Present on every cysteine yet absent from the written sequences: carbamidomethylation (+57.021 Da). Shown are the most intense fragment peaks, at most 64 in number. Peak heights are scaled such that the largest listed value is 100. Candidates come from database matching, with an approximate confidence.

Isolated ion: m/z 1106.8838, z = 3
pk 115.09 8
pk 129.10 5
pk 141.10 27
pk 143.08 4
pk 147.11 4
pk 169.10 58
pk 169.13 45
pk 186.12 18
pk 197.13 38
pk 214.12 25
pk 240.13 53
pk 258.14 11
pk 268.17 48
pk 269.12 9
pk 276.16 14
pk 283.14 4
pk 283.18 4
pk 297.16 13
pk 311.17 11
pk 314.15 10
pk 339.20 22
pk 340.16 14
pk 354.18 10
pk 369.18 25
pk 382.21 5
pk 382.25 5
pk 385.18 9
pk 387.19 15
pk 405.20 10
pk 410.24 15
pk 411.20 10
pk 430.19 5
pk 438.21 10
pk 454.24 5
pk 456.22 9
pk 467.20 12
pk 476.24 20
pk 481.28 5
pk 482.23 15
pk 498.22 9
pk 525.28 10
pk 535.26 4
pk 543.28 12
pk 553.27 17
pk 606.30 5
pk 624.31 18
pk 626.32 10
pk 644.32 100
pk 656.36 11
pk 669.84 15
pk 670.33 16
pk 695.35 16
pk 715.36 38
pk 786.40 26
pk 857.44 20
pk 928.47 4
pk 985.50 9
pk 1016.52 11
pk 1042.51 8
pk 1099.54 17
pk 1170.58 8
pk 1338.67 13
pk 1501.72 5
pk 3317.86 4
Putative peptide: NVTDLIM[Oxidation]NVGAGGGGGAPVAAAAPAAGGGAAAAPAAEEK (confidence 0.99)
PTMs: oxidation on M7
Matched intensity: 82%
Bonds covered: 19 of 38
Neutral mass: 3317.630 Da
Residues whose order the peaks leave open: N1-V2, T3-D4, M7-V9, G10-A23, P24-A25, P34-A35
Assignments: internal AA-CO at 115.09; y1-H2O at 129.10; internal AP-CO at 141.10; internal AA at 143.08; y1 at 147.11; internal AP at 169.10; internal PV-CO at 169.13; a2 at 186.12; internal PV at 197.13; b2 at 214.12; internal AAP at 240.13; y2-H2O at 258.14; internal APV at 268.17; y2 at 276.16; internal GGAP at 283.14; b3-H2O at 297.16; internal AAAP at 311.17; internal APVA at 339.20; internal PAAGG at 354.18; internal PAAE at 369.18; y3-H2O at 387.19; y3 at 405.20; internal PVAAA at 410.24; internal PAAGGG at 411.20; b4 at 430.19; y10-NH3^2+ at 456.22; y4 at 476.24; internal PVAAAA at 481.28; internal PAAEE at 498.22; b5-H2O at 525.28; b5 at 543.28; y6-H2O at 626.32; y6 at 644.32; b6 at 656.36; y16^2+ at 669.84; y7 at 715.36; y8 at 786.40; y9 at 857.44; y10 at 928.47; y11 at 985.50; b9 at 1016.52; y12 at 1042.51; y13 at 1099.54; y14 at 1170.58; y16 at 1338.67

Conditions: Source species: Arabidopsis thaliana. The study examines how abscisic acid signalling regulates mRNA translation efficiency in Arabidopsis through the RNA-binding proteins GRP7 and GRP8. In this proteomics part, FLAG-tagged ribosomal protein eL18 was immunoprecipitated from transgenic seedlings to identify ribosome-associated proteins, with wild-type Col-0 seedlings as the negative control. Recorded for this sample: material: seedlings, 3 days old; strain: Col-0; genotype: pACTIN2::FLAG-eL18y transgenic; extract: anti-FLAG immunoprecipitate; method: in-gel digest, nanoLC-MS/MS Q Exactive. Enzyme: trypsin. The peptide ions were fragmented by HCD.